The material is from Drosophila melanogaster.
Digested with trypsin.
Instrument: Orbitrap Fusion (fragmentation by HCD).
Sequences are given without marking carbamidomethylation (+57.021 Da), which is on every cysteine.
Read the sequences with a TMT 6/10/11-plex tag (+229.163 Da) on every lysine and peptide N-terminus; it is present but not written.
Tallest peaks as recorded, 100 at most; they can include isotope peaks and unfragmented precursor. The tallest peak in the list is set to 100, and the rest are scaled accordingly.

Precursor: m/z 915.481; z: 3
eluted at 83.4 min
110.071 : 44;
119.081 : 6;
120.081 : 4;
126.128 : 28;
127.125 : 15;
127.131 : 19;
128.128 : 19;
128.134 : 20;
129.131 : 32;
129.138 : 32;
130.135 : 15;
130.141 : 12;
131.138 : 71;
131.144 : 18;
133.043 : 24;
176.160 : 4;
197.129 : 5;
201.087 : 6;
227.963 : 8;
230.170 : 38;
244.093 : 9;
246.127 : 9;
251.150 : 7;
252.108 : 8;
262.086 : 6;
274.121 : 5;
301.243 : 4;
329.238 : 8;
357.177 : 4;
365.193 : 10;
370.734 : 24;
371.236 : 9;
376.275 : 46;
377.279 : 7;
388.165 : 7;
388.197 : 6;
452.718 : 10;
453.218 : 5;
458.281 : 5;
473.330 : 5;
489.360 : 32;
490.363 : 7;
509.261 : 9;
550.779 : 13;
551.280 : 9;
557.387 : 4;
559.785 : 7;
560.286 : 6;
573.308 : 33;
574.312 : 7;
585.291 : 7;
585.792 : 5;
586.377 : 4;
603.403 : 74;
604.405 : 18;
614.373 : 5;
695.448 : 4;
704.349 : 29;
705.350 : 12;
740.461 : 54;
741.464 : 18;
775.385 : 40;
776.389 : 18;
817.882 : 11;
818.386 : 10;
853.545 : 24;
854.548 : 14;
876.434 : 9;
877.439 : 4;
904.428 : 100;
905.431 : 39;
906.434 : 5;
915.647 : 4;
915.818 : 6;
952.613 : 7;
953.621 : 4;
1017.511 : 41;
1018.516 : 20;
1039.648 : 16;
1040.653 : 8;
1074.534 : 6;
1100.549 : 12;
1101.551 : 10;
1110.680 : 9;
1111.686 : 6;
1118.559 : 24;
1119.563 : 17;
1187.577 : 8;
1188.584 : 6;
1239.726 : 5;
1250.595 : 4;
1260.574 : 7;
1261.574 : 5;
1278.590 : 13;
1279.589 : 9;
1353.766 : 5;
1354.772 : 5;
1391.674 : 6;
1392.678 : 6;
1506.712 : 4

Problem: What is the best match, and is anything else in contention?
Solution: VEDMAELTCLNEASVLHNIK
Certainty: 99%

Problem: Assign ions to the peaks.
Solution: 376.275 (y(1)); 489.360 (y(2)); 603.403 (y(3)); 740.461 (y(4)); 370.734 (y(4)(2+)); 853.545 (y(5)); 952.613 (y(6)); 1039.648 (y(7)); 1110.680 (y(8)); 1239.726 (y(9)); 1353.766 (y(10)); 329.238 (b(1)); 458.281 (b(2)); 573.308 (b(3)); 704.349 (b(4)); 775.385 (b(5)); 904.428 (b(6)); 1017.511 (b(7)); 1118.559 (b(8)); 1278.590 (b(9)); 1391.674 (b(10)); 586.377 (y(3)-NH3); 1100.549 (b(8)-H2O); 1260.574 (b(9)-H2O); 301.243 (a(1)); 876.434 (a(6)); 1250.595 (a(9)); 201.087 (AE internal); 244.093 (NE internal); 246.127 (CL-CO internal); 251.150 (LH internal); 252.108 (HN internal); 262.086 (TC internal); 274.121 (CL internal); 357.177 (LNE internal); 365.193 (LHN internal); 388.165 (CLN internal); 110.071 (immonium H); 133.043 (immonium C(cam)); 230.170 (whole tag); 126.128 (reporter); 127.125 (reporter); 127.131 (reporter); 128.128 (reporter); 128.134 (reporter); 129.131 (reporter); 129.138 (reporter); 130.135 (reporter); 130.141 (reporter); 131.138 (reporter); 131.144 (reporter); 371.236 (y(4)(2+) iso1); 377.279 (y(1) iso1); 490.363 (y(2) iso1); 574.312 (b(3) iso1); 604.405 (y(3) iso1); 705.350 (b(4) iso1); 741.464 (y(4) iso1); 776.389 (b(5) iso1); 854.548 (y(5) iso1); 877.439 (a(6) iso1); 905.431 (b(6) iso1); 906.434 (b(6) iso2); 953.621 (y(6) iso1); 1018.516 (b(7) iso1); 1040.653 (y(7) iso1); 1101.551 (b(8)-H2O iso1); 1111.686 (y(8) iso1); 1119.563 (b(8) iso1); 1261.574 (b(9)-H2O iso1); 1279.589 (b(9) iso1); 1354.772 (y(10) iso1); 1392.678 (b(10) iso1)

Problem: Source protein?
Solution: Myosin heavy chain, non-muscle (zip, Q99323), residues 134 to 153 (not unique: other genes encoding it, 3).

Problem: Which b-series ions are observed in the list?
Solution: b1, b2, b3, b4, b5, b6, b7, b8, b9 and b10.

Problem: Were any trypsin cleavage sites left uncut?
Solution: Zero missed sites.